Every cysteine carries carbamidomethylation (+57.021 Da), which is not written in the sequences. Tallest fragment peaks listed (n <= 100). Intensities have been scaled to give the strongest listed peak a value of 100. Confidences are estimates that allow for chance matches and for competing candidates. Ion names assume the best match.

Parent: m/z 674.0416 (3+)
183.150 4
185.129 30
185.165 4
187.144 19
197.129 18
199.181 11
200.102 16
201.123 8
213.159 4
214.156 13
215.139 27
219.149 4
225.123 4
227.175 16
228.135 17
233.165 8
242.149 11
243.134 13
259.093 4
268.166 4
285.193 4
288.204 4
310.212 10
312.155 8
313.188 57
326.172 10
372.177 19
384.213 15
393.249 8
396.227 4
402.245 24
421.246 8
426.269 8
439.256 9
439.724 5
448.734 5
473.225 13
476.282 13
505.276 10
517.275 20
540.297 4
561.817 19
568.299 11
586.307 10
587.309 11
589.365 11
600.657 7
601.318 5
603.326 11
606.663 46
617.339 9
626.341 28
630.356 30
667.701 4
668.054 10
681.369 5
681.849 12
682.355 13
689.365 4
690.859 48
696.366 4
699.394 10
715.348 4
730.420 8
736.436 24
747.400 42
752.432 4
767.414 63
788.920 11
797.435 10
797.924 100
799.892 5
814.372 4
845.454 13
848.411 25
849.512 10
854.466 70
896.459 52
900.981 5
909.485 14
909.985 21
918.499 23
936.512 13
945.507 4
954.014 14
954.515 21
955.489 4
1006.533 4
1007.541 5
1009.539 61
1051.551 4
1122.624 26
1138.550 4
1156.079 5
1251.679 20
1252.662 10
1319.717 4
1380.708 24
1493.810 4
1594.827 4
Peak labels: 288.204 y2, 402.245 y3, 517.275 y4, 630.356 y5, 767.414 y6, 384.213 y6(2+), 896.459 y7, 448.734 y7(2+), 1009.539 y8, 505.276 y8(2+), 1122.624 y9, 561.817 y9(2+), 1251.679 y10, 626.341 y10(2+), 1380.708 y11, 690.859 y11(2+), 1493.810 y12, 747.400 y12(2+), 1594.827 y13, 797.924 y13(2+), 854.466 y14(2+), 918.499 y15(2+), 954.014 y16(2+), 185.129 b2, 313.188 b3, 426.269 b4, 752.432 b13(2+), 439.724 y7-H2O(2+), 617.339 y10-H2O(2+), 681.849 y11-H2O(2+), 682.355 y11-NH3(2+), 788.920 y13-H2O(2+), 845.454 y14-H2O(2+), 909.485 y15-H2O(2+), 909.985 y15-NH3(2+), 945.507 y16-NH3(2+), 285.193 a3, 187.144 int LT-CO, 197.129 int LT-H2O, 199.181 int IL-CO, 200.102 int AQ, 214.156 int QL-CO, 215.139 int LT, 225.123 int LE-H2O, 227.175 int IL, 228.135 int NL, 242.149 int QL, 243.134 int LE, 259.093 int EQ[Deamidated], 372.177 int LEQ[Deamidated], 473.225 int TLEQ[Deamidated], 954.515 y16(2+) isotope
Possible sequences: {"LAQLTLEQ[Deamidated]ILEHLDNLR": "99%"}
Modified residues: deamidation on Q8; Calculated mass: 2019.1001 Da; Error: +1.4 ppm; Explained intensity: 74%; Backbone bonds with an ion: 15 of 16; From protein: Integrator complex subunit 3 (INTS3, Q68E01); Location: 916-932; Order not shown by the fragments: L16-R17

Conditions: The sample analysed here came from Homo sapiens. The protein sample was treated with trypsin for digestion. Fragmented using HCD.